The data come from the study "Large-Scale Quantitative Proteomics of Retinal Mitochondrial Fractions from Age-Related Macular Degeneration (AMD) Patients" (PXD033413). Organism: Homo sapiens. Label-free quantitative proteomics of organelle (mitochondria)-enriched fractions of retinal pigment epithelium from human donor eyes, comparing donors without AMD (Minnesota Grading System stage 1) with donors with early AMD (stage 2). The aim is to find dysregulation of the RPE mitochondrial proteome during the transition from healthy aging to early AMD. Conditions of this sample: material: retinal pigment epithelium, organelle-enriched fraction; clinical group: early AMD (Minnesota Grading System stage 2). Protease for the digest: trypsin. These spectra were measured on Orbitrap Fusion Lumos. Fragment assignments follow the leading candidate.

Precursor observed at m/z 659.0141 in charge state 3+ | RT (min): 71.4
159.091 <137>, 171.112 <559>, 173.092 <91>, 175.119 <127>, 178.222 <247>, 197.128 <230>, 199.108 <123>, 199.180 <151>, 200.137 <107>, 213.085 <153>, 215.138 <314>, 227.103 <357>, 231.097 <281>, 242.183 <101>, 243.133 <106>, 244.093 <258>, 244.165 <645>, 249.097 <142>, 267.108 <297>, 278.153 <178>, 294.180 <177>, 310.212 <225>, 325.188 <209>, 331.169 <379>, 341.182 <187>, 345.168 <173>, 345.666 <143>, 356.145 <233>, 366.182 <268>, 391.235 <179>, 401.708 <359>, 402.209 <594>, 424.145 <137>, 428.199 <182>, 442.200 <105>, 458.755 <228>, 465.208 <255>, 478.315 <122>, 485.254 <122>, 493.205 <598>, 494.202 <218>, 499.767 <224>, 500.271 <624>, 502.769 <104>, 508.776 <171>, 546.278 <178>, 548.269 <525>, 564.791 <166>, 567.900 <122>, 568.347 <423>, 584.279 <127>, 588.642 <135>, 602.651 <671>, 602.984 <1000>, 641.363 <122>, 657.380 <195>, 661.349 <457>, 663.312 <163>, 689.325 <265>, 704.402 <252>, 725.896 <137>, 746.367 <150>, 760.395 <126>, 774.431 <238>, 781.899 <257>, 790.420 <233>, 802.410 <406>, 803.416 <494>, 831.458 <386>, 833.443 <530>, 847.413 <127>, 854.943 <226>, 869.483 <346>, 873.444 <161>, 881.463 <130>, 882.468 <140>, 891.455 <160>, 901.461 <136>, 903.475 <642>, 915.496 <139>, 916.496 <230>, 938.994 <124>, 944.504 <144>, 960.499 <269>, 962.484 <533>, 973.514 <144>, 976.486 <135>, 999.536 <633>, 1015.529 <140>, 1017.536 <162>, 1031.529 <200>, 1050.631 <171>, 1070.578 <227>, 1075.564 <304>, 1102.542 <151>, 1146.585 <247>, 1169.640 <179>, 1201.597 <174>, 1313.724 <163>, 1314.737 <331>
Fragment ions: 548.269: y5, 661.349: y6, 774.431: y7, 831.458: y8, 960.499: y9, 1031.529: y10, 478.315: b4, 944.504: b8, 1015.529: b9, 1201.597: b11, 499.767: b9-NH3++
Top candidate: KVIHMFSTAEGLLTQGDK
Probability: 0.90
Mods: none | Elemental formula: C87H143N23O27S | Theoretical neutral mass: 1974.0244 Da | Precursor mass error: -2.0 ppm | Share of listed intensity explained: 11% | Precursor neutral mass: 1974.020 Da | Residues whose order the peaks leave open: K1-H4, M5-T8, T14-K18